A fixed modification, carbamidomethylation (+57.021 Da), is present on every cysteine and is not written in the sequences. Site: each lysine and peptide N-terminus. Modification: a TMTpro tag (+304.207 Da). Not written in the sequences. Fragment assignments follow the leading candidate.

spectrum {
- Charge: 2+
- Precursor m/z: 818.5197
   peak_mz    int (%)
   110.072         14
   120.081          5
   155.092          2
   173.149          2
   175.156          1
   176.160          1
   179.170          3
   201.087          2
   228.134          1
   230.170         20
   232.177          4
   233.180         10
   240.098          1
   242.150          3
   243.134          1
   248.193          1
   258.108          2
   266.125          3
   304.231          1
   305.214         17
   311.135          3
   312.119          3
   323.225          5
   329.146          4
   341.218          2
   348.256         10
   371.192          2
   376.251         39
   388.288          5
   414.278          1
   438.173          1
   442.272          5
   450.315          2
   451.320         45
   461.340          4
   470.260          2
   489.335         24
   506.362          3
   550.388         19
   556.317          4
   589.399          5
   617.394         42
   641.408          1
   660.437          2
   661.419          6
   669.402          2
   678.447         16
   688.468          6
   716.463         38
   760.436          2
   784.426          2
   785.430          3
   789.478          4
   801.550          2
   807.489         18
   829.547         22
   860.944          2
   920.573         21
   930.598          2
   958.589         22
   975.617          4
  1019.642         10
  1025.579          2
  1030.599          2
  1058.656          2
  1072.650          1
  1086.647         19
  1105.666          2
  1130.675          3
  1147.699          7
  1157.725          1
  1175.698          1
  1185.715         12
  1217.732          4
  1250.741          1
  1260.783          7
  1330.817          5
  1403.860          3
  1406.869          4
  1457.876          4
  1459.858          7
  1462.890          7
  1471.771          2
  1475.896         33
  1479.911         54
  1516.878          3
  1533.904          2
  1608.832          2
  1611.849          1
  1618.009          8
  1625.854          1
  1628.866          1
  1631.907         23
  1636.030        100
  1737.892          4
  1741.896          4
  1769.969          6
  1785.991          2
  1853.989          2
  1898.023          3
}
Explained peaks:
- y1 +K, 451.320
- y2 +V, 550.388
- y3 +Q, 678.447
- y4 +E, 807.489
- y5 +L, 920.573
- y6 +V, 1019.642
- y7 +Q, 1147.699
- y8 +L, 1260.783
- b1 +A, 376.251
- b2 +L, 489.335
- b3 +Q, 617.394
- b4 +V, 716.463
- b5 +L, 829.547
- b6 +E, 958.589
- b7 +Q, 1086.647
- b8 +V, 1185.715
- y3-H2O, 660.437
- y3-NH3, 661.419
- y4-H2O, 789.478
- y7-NH3, 1130.675
- a1, 348.256
- a2, 461.340
- a3, 589.399
- a4, 688.468
- a5, 801.550
- a6, 930.598
- a7, 1058.656
- a8, 1157.725
- parent, 1636.030
- QV internal, 228.134
- EQ-H2O internal, 240.098
- LQ internal, 242.150
- LE internal, 243.134
- EQ internal, 258.108
- LQV internal, 341.218
- LEQ internal, 371.192
- QVLE internal, 470.260
- whole tag, 305.214
Candidates, best first:
1. ALQVLEQVK: 0.99
Formula: C62[13C]14H132N14[15N]4O20; Monoisotopic mass: 1635.0216 Da; Error: +2.0 ppm; Matched intensity: 63%; Cleavages seen: 8 of 8; Observed mass: 1635.025 Da; Order not fixed by the main ion series: none

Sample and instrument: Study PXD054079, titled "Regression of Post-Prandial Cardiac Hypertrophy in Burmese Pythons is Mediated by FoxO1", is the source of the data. Sample: Python bivittatus. Sample conditions: material: heart ventricle tissue; mixed: pooled feeding timepoints (TMT multiplex). The peptides come from proteins digested with trypsin. Instrument: Q Exactive HF-X. Peaks come from MaxQuant's processed lists, in which most multiply charged fragments are given as 1+.